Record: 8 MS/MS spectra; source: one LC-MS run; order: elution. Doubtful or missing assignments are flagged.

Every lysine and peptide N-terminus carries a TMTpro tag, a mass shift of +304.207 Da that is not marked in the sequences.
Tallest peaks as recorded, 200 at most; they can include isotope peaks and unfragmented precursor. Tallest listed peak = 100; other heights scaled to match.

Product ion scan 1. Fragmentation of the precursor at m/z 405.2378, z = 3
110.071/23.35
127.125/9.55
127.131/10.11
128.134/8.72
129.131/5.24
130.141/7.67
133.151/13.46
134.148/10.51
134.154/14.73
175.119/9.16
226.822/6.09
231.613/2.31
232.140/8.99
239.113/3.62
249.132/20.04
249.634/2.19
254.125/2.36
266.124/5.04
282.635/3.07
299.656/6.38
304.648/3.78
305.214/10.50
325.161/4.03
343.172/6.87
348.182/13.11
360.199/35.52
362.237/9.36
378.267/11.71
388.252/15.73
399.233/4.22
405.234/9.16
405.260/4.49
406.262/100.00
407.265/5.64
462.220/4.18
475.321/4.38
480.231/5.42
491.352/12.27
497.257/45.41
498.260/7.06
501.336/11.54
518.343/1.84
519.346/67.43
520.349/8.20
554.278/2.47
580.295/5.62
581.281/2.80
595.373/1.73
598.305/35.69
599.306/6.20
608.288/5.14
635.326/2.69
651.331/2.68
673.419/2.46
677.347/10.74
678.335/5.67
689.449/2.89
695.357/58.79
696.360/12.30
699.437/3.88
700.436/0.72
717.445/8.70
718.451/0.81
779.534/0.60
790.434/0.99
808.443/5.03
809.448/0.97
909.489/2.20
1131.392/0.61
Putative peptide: TIPTHQGR (confidence 0.99)
Monoisotopic mass: 1212.6900 Da | Explained intensity: 75%
Annotation: 175.12 is y1 +R, 232.14 is y2 +G, 360.20 is y3 +Q, 497.26 is y4 +H, 249.13 is y4^2, 598.31 is y5 +T, 299.66 is y5^2, 695.36 is y6 +P, 348.18 is y6^2, 808.44 is y7 +I, 519.35 is b2 +TI, 717.45 is b4 +PT, 343.17 is y3-NH3, 480.23 is y4-NH3, 580.30 is y5-H2O, 581.28 is y5-NH3, 677.35 is y6-H2O, 678.34 is y6-NH3, 790.43 is y7-H2O, 501.34 is b2-H2O, 699.44 is b4-H2O, 378.27 is a1, 491.35 is a2, 689.45 is a4, 399.23 is p-H2O^3, 405.23 is p^3, 239.11 is internal TH, 266.12 is internal HQ, 110.07 is immonium H, 305.21 is tag ion, 127.13 is reporter, 127.13 is reporter, 128.13 is reporter, 129.13 is reporter, 130.14 is reporter, 133.15 is reporter, 134.15 is reporter, 134.15 is reporter, 249.63 is y4^2 iso1, 498.26 is y4 iso1, 520.35 is b2 iso1, 599.31 is y5 iso1, 696.36 is y6 iso1, 700.44 is b4-H2O iso1, 718.45 is b4 iso1, 809.45 is y7 iso1

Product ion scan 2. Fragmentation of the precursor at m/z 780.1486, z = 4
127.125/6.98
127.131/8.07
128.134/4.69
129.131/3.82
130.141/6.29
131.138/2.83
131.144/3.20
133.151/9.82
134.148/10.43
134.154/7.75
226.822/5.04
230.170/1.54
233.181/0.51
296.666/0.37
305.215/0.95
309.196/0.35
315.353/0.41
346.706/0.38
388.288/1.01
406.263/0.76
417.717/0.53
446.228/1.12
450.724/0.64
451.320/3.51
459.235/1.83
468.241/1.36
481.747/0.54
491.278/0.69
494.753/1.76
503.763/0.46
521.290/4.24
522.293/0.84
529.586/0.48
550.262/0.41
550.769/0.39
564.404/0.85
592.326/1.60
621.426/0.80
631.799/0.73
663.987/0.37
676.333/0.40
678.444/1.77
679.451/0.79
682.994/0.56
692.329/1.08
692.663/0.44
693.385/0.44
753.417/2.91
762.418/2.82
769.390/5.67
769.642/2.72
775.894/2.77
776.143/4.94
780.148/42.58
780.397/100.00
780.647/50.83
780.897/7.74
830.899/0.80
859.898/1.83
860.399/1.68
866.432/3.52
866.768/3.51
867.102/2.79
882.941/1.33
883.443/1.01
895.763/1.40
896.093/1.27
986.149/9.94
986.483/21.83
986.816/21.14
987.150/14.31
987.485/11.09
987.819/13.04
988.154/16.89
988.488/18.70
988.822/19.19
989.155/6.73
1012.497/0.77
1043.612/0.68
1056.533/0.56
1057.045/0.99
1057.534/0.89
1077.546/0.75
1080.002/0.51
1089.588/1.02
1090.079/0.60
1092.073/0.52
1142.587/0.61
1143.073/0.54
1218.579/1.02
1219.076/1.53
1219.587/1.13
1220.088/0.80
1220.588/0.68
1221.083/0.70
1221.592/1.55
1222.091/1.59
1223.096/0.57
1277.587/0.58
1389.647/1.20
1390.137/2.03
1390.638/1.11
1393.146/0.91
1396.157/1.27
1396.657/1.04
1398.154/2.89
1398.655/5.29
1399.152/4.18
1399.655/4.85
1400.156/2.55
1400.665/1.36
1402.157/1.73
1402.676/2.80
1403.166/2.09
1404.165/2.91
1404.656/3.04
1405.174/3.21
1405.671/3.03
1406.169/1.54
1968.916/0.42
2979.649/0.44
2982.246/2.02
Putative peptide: TDAQNTAAYIGNGDRAETYTGGLK plus a sodium ion in place of a proton (+21.982 Da), site not determined (confidence 0.90)
Annotation: 451.32 is y1 +K, 564.40 is y2 +L, 621.43 is y3 +G, 678.44 is y4 +G, 1043.61 is y7 +TYT, 882.94 is y14^2, 1056.53 is y17^2 +AYI, 1142.59 is y19^2 +TA, 866.43 is y22^3 +AQN, 406.26 is b1 +T, 521.29 is b2 +D, 592.33 is b3 +A, 1077.55 is b8, 1277.59 is b22^2, 1012.50 is y16-NH3^2, 1080.00 is b18-NH3^2, 775.89 is p-NH3^4, 780.15 is p^4, 305.22 is tag ion, 127.13 is reporter, 127.13 is reporter, 128.13 is reporter, 129.13 is reporter, 130.14 is reporter, 131.14 is reporter, 131.14 is reporter, 133.15 is reporter, 134.15 is reporter, 134.15 is reporter, 522.29 is b2 iso1, 679.45 is y4 iso1, 776.14 is p-NH3^4 iso1, 780.40 is p^4 iso1, 780.65 is p^4 iso2, 780.90 is p^4 iso3, 866.77 is y22^3 iso1, 867.10 is y22^3 iso2, 883.44 is y14^2 iso1

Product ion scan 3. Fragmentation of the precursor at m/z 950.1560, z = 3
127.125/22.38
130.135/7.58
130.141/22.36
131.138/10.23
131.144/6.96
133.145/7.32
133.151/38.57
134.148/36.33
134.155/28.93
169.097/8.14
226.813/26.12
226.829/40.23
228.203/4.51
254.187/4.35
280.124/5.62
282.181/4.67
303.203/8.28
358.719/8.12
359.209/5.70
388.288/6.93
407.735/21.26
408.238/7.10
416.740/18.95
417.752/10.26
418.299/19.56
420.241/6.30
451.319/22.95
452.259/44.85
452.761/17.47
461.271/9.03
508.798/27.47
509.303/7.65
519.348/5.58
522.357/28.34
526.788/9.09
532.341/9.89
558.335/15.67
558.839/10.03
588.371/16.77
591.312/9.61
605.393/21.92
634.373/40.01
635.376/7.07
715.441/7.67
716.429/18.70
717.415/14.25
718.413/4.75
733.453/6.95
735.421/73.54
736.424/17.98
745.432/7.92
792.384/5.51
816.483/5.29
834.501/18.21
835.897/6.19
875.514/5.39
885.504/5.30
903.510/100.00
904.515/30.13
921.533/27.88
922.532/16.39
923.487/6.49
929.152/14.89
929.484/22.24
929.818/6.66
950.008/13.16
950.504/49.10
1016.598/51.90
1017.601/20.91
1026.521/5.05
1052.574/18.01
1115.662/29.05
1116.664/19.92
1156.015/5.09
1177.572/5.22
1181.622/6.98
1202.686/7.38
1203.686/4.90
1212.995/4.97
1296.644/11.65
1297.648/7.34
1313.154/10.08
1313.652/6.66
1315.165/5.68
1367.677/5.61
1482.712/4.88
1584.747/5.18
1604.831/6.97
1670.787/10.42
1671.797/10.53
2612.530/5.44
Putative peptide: LTDTPAIVTTDADEMSTQMAK picked at isotope +1 (confidence 0.80) or LTDTPAIVTTDADEMSTQ(+0.98)MAK (confidence 0.05)
Deamidation and a 13C precursor both add about 1 Da.
Annotation (first sequence): 451.32 is y1 +K, 522.36 is y2 +A, 418.30 is b1 +L, 519.35 is b2 +T, 634.37 is b3 +D, 735.42 is b4 +T, 903.51 is b6 +PA, 1016.60 is b7 +I, 1115.66 is b8 +V, 717.42 is b4-H2O, 885.50 is b6-H2O, 875.51 is a6, 282.18 is internal PAI, 127.13 is reporter, 130.14 is reporter, 130.14 is reporter, 131.14 is reporter, 131.14 is reporter, 133.15 is reporter, 133.15 is reporter, 134.15 is reporter, 134.16 is reporter, 635.38 is b3 iso1, 718.41 is b4-H2O iso1, 736.42 is b4 iso1, 904.52 is b6 iso1, 1017.60 is b7 iso1, 1116.66 is b8 iso1

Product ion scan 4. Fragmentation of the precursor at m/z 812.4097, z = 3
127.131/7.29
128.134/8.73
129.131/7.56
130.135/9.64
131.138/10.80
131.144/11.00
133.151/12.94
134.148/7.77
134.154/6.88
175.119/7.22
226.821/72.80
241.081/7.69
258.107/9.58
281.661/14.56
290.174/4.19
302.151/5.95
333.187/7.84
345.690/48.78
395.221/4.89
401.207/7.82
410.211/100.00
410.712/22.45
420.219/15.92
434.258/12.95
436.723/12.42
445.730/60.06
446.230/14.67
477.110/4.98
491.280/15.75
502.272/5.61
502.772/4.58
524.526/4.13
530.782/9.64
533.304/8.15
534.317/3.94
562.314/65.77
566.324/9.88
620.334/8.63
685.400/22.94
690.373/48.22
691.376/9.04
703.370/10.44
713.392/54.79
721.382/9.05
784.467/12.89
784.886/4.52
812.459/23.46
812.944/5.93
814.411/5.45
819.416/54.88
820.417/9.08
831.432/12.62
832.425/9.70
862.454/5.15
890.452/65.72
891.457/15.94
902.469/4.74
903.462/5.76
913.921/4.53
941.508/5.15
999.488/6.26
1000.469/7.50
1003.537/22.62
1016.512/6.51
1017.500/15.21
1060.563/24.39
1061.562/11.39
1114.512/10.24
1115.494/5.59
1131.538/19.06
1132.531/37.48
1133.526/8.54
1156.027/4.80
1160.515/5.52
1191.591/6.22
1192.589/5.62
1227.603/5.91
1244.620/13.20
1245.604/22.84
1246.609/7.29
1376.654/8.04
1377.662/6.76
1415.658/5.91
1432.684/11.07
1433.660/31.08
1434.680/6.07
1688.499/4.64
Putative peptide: EGAQEALGMLDNAQT(-18.01)SISGTR (confidence 0.75)
Annotation: 175.12 is y1 +R, 333.19 is y3 +GT, 420.22 is y4 +S, 533.30 is y5 +I, 620.33 is y6 +S, 703.37 is y7 +T(-18.01), 831.43 is y8 +Q, 902.47 is y9 +A, 1016.51 is y10 +N, 1131.54 is y11 +D, 1244.62 is y12 +L, 1432.68 is y14 +GM, 434.26 is b1 +E, 491.28 is b2 +G, 562.31 is b3 +A, 690.37 is b4 +Q, 819.42 is b5 +E, 890.45 is b6 +A, 1003.54 is b7 +L, 1060.56 is b8 +G, 1191.59 is b9 +M, 814.41 is y8-NH3, 999.49 is y10-NH3, 1114.51 is y11-NH3, 1227.60 is y12-NH3, 1415.66 is y14-NH3, 534.32 is a3, 862.45 is a6, 258.11 is internal QE, 302.15 is internal LGM, 127.13 is reporter, 128.13 is reporter, 129.13 is reporter, 130.14 is reporter, 131.14 is reporter, 131.14 is reporter, 133.15 is reporter, 134.15 is reporter, 134.15 is reporter, 691.38 is b4 iso1, 820.42 is b5 iso1, 891.46 is b6 iso1, 1061.56 is b8 iso1, 1192.59 is b9 iso1

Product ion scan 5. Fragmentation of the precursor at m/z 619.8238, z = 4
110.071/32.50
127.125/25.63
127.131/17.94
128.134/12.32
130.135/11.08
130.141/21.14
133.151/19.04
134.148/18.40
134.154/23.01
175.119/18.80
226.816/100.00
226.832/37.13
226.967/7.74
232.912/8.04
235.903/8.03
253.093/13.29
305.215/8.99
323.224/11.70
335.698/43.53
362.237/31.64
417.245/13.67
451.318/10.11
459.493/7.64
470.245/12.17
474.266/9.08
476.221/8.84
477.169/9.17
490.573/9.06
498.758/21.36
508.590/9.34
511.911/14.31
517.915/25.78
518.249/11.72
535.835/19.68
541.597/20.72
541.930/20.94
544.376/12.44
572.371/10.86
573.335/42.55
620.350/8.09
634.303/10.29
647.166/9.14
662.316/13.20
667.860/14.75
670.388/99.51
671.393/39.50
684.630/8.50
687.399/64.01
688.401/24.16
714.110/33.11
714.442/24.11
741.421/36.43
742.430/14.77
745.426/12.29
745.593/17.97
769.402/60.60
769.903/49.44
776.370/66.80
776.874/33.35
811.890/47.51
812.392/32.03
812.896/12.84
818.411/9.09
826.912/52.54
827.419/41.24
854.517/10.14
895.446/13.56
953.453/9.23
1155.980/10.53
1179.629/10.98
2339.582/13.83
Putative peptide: GPLDHDGFSAVEAIAPGVIER with a sodium ion in place of a proton (+21.982 Da); the site is not settled (confidence 0.90)
Annotation: 175.12 is y1 +R, 417.25 is y3 +IE, 573.34 is y5 +GV, 670.39 is y6 +P, 335.70 is y6^2, 741.42 is y7 +A, 769.40 is y15^2, 826.91 is y16^2 +D, 895.45 is y17^2 +H, 362.24 is b1 +G, 572.37 is b3 +PL, 687.40 is b4 +D, 470.25 is b6^2 +HD, 498.76 is b7^2 +G, 776.37 is b12^2, 811.89 is b13^2 +A, 544.38 is a3, 253.09 is internal DH, 110.07 is immonium H, 305.22 is tag ion, 127.13 is reporter, 127.13 is reporter, 128.13 is reporter, 130.14 is reporter, 130.14 is reporter, 133.15 is reporter, 134.15 is reporter, 134.15 is reporter, 671.39 is y6 iso1, 688.40 is b4 iso1, 742.43 is y7 iso1, 769.90 is y15^2 iso1, 776.87 is b12^2 iso1, 812.39 is b13^2 iso1, 812.90 is b13^2 iso2, 827.42 is y16^2 iso1

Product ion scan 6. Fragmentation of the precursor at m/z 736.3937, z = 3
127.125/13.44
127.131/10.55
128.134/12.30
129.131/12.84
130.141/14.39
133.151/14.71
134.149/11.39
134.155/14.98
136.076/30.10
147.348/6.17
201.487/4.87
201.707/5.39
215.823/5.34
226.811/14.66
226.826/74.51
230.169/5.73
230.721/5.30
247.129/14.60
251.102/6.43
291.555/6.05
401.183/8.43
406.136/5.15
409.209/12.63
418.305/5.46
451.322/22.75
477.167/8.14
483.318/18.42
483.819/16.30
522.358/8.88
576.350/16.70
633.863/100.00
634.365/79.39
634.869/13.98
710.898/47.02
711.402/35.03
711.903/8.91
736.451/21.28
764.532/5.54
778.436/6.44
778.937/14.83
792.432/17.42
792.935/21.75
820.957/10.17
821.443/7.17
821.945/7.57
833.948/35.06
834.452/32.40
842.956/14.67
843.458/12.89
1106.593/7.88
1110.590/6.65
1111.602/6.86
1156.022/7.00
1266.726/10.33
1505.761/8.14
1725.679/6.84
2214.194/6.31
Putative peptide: LKDGEDPGYTLYDL (confidence 0.99)
Monoisotopic mass: 2206.1655 Da | Explained intensity: 66%
Annotation: 247.13 is y2 +DL, 483.32 is b3^2 +LKD, 576.35 is b5^2 +GE, 1266.73 is b6 +D, 633.86 is b6^2, 710.90 is b8^2 +PG, 792.43 is b9^2 +Y, 842.96 is b10^2 +T, 833.95 is b10-H2O^2, 136.08 is immonium Y, 127.13 is reporter, 127.13 is reporter, 128.13 is reporter, 129.13 is reporter, 130.14 is reporter, 133.15 is reporter, 134.15 is reporter, 134.16 is reporter, 483.82 is b3^2 iso1, 634.37 is b6^2 iso1, 634.87 is b6^2 iso2, 711.40 is b8^2 iso1, 711.90 is b8^2 iso2, 792.94 is b9^2 iso1, 834.45 is b10-H2O^2 iso1, 843.46 is b10^2 iso1

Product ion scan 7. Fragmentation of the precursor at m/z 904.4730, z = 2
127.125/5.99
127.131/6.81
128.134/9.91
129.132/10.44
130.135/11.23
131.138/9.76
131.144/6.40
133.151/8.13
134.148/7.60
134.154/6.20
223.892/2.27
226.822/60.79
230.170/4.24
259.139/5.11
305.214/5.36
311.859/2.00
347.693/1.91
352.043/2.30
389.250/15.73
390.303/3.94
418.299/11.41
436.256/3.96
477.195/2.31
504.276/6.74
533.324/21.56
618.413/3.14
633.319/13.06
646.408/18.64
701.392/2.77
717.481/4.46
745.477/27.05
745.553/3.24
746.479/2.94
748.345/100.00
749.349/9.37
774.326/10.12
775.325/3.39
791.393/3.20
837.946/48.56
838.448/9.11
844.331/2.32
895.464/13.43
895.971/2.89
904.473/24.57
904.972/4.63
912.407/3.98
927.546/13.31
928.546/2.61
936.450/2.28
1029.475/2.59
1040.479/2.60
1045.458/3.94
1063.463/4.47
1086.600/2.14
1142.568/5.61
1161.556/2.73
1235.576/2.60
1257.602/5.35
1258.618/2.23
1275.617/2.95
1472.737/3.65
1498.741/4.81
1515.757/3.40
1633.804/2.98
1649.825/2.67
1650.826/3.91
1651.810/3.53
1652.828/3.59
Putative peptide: IDIVPW(+31.99)DEDITR (confidence 0.85)
Monoisotopic mass: 1806.9324 Da | Explained intensity: 63% | Protein: Transcription termination/antitermination protein NusA (nusA, Q6MMS7) | Position in protein: 276-287
Annotation: 389.25 is y3 +ITR, 504.28 is y4 +D, 633.32 is y5 +E, 748.35 is y6 +D, 1063.46 is y8 +PW(+31.99), 1275.62 is y10 +IV, 418.30 is b1 +I, 533.32 is b2 +D, 646.41 is b3 +I, 745.48 is b4 +V, 259.14 is y2-NH3, 1045.46 is y8-H2O, 1257.60 is y10-H2O, 390.30 is a1, 618.41 is a3, 717.48 is a4, 895.46 is p-H2O^2, 904.47 is p^2, 305.21 is tag ion, 127.13 is reporter, 127.13 is reporter, 128.13 is reporter, 129.13 is reporter, 130.14 is reporter, 131.14 is reporter, 131.14 is reporter, 133.15 is reporter, 134.15 is reporter, 134.15 is reporter, 746.48 is b4 iso1, 749.35 is y6 iso1, 895.97 is p-H2O^2 iso1, 904.97 is p^2 iso1

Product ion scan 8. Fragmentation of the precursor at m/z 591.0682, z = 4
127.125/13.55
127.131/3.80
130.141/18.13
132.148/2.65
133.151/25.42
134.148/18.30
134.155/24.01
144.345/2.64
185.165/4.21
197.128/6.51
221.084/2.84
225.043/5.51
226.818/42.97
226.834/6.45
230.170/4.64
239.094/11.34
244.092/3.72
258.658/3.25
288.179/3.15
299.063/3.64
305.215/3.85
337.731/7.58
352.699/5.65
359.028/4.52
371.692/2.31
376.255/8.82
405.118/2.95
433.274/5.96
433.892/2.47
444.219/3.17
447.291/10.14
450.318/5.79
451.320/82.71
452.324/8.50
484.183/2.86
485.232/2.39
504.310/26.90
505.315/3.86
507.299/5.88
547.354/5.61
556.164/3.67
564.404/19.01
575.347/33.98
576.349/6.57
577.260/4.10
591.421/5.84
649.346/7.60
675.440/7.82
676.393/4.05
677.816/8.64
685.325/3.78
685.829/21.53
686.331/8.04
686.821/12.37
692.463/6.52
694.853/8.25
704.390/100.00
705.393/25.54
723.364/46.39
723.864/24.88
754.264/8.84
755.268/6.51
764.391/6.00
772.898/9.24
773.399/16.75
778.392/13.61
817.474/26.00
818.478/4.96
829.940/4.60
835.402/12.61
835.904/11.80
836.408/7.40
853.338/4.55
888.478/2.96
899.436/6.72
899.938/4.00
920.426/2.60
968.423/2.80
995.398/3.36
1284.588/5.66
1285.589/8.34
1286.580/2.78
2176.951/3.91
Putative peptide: AAGAELVGMEDLADQIK with a sodium ion in place of a proton (+21.982 Da) (unlocalised) (confidence 0.90)
Annotation: 451.32 is y1 +K, 564.40 is y2 +I, 692.46 is y3 +Q, 694.85 is y9^2, 723.36 is y10^2 +G, 772.90 is y11^2 +V, 376.26 is b1 +A, 447.29 is b2 +A, 504.31 is b3 +G, 575.35 is b4 +A, 704.39 is b5 +E, 817.47 is b6 +L, 675.44 is y3-NH3, 764.39 is y11-NH3^2, 547.35 is a4, 676.39 is a5, 244.09 is internal DQ, 305.22 is tag ion, 127.13 is reporter, 127.13 is reporter, 130.14 is reporter, 132.15 is reporter, 133.15 is reporter, 134.15 is reporter, 134.16 is reporter, 452.32 is y1 iso1, 505.32 is b3 iso1, 576.35 is b4 iso1, 705.39 is b5 iso1, 723.86 is y10^2 iso1, 773.40 is y11^2 iso1, 818.48 is b6 iso1

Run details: Cleaved with trypsin. Run on Orbitrap Fusion Lumos.